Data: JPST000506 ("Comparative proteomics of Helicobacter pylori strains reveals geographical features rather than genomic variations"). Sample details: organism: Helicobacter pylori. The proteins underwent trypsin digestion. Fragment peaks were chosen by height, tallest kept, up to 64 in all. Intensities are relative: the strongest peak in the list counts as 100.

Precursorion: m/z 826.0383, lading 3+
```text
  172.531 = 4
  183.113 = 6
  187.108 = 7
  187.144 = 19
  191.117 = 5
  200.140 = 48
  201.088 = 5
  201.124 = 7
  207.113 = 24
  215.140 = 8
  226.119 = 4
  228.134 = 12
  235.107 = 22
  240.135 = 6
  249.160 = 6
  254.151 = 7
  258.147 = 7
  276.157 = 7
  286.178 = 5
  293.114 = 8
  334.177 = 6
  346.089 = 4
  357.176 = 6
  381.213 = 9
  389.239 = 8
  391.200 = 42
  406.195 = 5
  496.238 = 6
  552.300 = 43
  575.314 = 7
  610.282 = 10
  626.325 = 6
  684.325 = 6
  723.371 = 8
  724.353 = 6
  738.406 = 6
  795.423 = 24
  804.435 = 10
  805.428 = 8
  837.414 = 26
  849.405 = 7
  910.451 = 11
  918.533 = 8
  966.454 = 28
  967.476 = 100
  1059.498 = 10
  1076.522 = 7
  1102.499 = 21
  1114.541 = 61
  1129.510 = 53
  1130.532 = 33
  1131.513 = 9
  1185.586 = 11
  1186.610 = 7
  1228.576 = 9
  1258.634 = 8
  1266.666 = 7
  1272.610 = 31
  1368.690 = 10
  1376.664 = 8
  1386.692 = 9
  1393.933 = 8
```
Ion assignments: 381.213 [y3 +AYK]; 496.238 [y4 +D]; 610.282 [y5 +N]; 723.371 [y6 +L]; 837.414 [y7 +N]; 966.454 [y8 +E]; 1129.510 [y9 +Y]; 1228.576 [y10 +V]
Peptide matches: {"IQGFDDDFYFVYENLNDAYK": "90%"}
PTMs: none
Share of listed intensity explained: 16%
Bond coverage: 8 of 19
Neutral mass: 2475.093 Da